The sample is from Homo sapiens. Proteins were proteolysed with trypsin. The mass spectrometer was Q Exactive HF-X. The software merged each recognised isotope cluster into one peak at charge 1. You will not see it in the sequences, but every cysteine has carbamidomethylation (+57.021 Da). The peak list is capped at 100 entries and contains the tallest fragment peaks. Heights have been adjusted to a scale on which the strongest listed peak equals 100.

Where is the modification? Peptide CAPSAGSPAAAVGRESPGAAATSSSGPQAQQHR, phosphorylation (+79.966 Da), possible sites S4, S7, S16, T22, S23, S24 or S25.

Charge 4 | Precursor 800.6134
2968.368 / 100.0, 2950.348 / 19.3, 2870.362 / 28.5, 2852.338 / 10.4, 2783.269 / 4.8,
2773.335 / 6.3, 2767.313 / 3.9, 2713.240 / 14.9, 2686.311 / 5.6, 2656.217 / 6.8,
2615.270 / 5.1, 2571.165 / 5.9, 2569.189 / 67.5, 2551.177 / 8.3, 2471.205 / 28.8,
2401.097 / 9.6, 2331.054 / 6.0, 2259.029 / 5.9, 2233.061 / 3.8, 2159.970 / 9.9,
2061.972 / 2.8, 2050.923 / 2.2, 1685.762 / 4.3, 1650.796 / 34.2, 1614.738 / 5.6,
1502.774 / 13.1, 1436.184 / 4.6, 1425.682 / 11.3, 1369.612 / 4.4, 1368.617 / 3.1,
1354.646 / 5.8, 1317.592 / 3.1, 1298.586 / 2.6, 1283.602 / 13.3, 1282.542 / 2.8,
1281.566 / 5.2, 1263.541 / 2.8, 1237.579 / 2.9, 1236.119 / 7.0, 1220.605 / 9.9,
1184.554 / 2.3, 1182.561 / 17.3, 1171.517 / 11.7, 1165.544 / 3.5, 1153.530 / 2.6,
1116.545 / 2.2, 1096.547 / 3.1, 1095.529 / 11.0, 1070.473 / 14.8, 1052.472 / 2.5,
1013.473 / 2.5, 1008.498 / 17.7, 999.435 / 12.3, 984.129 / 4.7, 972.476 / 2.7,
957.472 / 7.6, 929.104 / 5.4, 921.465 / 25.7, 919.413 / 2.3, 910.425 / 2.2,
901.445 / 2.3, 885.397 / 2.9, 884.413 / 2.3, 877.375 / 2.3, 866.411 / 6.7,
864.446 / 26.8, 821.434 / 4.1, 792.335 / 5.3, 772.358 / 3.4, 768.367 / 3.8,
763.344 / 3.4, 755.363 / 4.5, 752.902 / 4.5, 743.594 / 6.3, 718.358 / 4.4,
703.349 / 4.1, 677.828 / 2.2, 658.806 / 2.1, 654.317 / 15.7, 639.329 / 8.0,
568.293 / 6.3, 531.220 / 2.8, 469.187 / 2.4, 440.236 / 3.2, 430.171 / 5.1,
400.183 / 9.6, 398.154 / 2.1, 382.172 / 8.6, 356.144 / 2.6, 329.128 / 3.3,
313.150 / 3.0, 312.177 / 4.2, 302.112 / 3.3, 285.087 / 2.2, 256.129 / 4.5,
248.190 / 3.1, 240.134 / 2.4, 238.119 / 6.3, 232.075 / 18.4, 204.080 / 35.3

Judged by y12 at 1283.602, y14 at 1425.682 and y17 at 1650.796, the fit is to S16 and not to T22. Putting the modification on S16 matches y11 at 1182.561, y12 at 1283.602 and y17 at 1650.796; putting it on S23 does not. On the basis of y11 at 1182.561, y12 at 1283.602 and y17 at 1650.796, the site that fits is S16, not S24. Localized to S16: CAPSAGSPAAAVGRES[Phospho]PGAAATSSSGPQAQQHR.

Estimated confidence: 0.98
Labelled peaks:
* 2968.37 = y31
* 2569.19 = y26
* 204.08 = a2
* 1650.80 = y17
* 2471.21 = y26-H3PO4
* 864.45 = y7
* 921.47 = y8
* 2950.35 = y31-H2O
* 232.08 = b2
* 1008.50 = y9
* 1182.56 = y11
* 2713.24 = y28
* 1283.60 = y12
* 1425.68 = y14
* 1095.53 = y10
* 2159.97 = y21
* 2401.10 = y24
* 400.18 = PSAGS internal
* 2551.18 = y26-H2O
* 639.33 = y5
* 1236.12 = y26-H3PO4^2+
* 2656.22 = y27
* 2773.34 = y30-H3PO4
* 238.12 = APS-H2O internal
* 568.29 = y4
* 2259.03 = y22
* 1354.65 = y13
* 2686.31 = y29-H3PO4
* 2615.27 = y28-H3PO4
* 256.13 = APS internal
* 312.18 = y2
* 768.37 = y16-H2O^2+
* 1165.54 = y23^2+
* 329.13 = b3
* 440.24 = y3
* 313.15 = PSAG internal
* 2061.97 = y21-H3PO4
* 240.13 = PAA internal
* 469.19 = b5-H2O
* 1116.55 = y23-H3PO4^2+
* 677.83 = y13^2+
* 398.15 = b4-H2O